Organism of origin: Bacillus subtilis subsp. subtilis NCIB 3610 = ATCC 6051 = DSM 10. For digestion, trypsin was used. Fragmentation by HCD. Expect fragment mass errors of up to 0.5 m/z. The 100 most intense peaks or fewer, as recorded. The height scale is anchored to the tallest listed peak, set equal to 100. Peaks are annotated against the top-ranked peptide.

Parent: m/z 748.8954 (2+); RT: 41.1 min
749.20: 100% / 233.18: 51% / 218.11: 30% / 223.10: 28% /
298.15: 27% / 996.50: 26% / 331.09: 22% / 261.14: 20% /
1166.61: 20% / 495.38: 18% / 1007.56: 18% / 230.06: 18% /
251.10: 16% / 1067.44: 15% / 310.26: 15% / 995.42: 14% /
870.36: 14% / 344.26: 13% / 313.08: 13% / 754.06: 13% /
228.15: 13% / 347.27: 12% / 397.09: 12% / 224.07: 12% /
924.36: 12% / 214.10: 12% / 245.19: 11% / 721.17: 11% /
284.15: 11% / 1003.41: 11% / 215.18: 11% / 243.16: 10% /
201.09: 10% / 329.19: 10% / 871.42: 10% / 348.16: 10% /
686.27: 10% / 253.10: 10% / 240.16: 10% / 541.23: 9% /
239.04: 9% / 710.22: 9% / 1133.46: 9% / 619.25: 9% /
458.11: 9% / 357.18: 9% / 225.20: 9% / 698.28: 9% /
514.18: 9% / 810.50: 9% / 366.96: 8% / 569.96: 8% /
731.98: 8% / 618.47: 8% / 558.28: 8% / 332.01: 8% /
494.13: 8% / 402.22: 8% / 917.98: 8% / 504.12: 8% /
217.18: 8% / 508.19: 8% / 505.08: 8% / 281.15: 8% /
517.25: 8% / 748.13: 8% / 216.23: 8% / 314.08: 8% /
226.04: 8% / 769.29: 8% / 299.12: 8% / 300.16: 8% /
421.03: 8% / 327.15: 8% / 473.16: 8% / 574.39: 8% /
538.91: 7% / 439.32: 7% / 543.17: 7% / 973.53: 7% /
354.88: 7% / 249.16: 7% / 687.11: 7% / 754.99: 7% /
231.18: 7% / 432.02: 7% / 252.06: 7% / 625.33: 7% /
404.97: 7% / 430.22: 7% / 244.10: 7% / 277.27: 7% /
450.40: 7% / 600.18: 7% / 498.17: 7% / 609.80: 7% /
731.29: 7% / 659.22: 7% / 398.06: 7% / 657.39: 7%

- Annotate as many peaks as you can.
  a2+: 233.18
y2+: 218.11
y3+: 331.09
b2+: 261.14
b10+: 1166.61
y9+: 1007.56
y8+: 870.36
b3-H2O+: 344.26
b9+: 1003.41
b2-H2O+: 243.16
y8+ M+1: 871.42
y6+: 698.28
y4+: 494.13
y7+: 769.29
b4-NH3+: 473.16

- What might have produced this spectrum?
  FITQHTAFGYLAK
Chance of being right: 90%

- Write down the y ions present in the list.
  y2, y3, y4, y6, y7, y8 and y9.

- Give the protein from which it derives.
  High-affinity zinc uptake system protein ZnuA (znuA, O34966), residues 208 to 220.

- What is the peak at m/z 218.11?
  Ion y2+ is the peak at m/z 218.11: the last 2 residues (AK), charge 1+.

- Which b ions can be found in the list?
  b2, b9 and b10.